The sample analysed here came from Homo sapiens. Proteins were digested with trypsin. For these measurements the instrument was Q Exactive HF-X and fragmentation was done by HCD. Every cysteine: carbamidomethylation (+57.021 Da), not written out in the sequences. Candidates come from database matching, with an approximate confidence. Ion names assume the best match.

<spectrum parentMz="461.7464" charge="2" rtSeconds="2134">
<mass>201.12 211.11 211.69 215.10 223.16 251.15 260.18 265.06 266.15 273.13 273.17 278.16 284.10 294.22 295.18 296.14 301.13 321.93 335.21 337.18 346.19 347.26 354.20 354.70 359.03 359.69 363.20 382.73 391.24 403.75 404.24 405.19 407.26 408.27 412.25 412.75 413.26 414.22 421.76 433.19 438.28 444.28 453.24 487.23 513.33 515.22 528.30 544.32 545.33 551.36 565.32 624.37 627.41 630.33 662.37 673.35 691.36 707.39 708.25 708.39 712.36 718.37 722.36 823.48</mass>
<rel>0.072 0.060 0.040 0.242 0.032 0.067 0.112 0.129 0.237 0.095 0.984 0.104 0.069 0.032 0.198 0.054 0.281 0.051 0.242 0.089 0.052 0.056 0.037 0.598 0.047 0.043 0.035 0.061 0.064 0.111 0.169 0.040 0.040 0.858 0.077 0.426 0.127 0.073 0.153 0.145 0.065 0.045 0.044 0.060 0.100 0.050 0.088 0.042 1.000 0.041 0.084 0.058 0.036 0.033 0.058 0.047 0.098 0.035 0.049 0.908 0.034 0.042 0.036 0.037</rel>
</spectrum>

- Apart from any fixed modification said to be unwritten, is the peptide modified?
  Yes. On the peptide: a heavy SILAC label on R7.

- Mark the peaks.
  - y4, 545.33
- y4++, 273.17
- y5, 708.39
- y3, 408.27
- y5++, 354.70
- internal-YH, 301.13
- b2, 215.10
- y2, 295.18
- y2-NH3, 278.16
- y5-NH3, 691.36
- internal-YH-CO, 273.13
- y4-NH3, 528.30
- internal-YHL, 414.22
- internal-HL, 251.15
- y3-NH3, 391.24
- a4, 487.23
- y5-NH3++, 346.19
- b4, 515.22
- prec-NH3++, 453.24
- internal-HL-CO, 223.16

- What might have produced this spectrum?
  - DVYHLNR[Label:13C(6)] - 99%

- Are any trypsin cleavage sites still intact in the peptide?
  No site was missed.

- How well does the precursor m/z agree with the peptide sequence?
  Theoretical m/z = 461.7455, thus error = +2.0 ppm.